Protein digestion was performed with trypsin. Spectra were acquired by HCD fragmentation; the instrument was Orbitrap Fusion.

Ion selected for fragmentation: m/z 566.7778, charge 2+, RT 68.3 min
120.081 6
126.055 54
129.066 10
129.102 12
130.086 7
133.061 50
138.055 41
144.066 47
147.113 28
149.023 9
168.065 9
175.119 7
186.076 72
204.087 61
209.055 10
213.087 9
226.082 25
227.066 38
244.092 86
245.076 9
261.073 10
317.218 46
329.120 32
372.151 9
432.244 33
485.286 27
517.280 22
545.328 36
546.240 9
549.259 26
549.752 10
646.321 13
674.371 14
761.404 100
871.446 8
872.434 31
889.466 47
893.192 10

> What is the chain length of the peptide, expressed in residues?
10 residues.

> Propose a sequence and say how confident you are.
  DQQSEIDGLK	99%

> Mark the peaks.
m/z 761.404: y7
m/z 244.092: b2
m/z 889.466: y8
m/z 317.218: y3
m/z 227.066: b2-NH3
m/z 545.328: y5
m/z 432.244: y4
m/z 872.434: y8-NH3
m/z 147.113: y1
m/z 226.082: b2-H2O
m/z 674.371: y6
m/z 129.102: y1-H2O
m/z 372.151: b3
m/z 871.446: y8-H2O
m/z 130.086: y1-NH3

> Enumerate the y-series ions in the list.
y1, y3, y4, y5, y6, y7 and y8.

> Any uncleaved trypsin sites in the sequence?
No.